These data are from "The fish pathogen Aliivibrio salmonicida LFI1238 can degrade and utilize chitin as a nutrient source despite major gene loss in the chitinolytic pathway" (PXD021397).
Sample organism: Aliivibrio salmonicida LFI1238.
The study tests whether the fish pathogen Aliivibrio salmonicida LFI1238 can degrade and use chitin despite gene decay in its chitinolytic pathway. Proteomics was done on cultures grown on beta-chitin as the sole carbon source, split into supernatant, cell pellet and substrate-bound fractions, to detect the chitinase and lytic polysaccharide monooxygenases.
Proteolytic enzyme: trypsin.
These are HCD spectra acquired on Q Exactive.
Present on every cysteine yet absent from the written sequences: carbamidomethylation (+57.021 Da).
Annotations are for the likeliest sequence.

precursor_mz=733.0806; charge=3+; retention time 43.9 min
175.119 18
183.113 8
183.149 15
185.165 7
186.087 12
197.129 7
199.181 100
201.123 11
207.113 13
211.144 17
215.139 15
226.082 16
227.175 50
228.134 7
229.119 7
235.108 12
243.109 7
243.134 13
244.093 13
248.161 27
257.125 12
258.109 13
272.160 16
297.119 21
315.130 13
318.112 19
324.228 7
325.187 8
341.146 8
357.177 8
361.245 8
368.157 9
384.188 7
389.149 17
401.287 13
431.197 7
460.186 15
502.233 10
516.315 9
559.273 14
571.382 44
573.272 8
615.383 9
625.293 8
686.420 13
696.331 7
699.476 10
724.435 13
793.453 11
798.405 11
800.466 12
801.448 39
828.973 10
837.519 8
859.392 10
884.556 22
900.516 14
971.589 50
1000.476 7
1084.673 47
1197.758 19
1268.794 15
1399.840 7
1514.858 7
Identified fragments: 248.16 [y2], 361.25 [y3], 571.38 [y5], 699.48 [y6], 884.56 [y8], 971.59 [y9], 1084.67 [y10], 1197.76 [y11], 1268.79 [y12], 1399.84 [y13], 1514.86 [y14], 793.45 [y15²⁺], 828.97 [y16²⁺], 227.18 [b2], 798.41 [b8], 1000.48 [b10], 199.18 [a2], 183.11 [internal IS-H2O], 183.15 [internal PL-CO], 186.09 [internal NA], 197.13 [internal IT-H2O], 201.12 [internal IS], 211.14 [internal PL], 215.14 [internal IT], 226.08 [internal EN-H2O], 243.13 [internal LE], 244.09 [internal EN], 257.13 [internal NAA], 258.11 [internal AAD], 297.12 [internal ENA-H2O], 315.13 [internal ENA], 318.11 [internal ADM], 324.23 [internal PLI], 357.18 [internal LEN], 389.15 [internal AADM], 431.20 [internal DMAI]
Interpretation: LLENAAADMAIISGQKPLITK (0.99)
Modified residues: none; Chemical formula: C97H169N25O30S; Matched intensity: 68%; Bond coverage: 14 of 20; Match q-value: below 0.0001; Protein: Large ribosomal subunit protein uL5 (rplE, B6EPT7); Precursor neutral mass: 2196.220 Da; Order not shown by the fragments: E3-A5, G14-Q15, P17-L18, T20-K21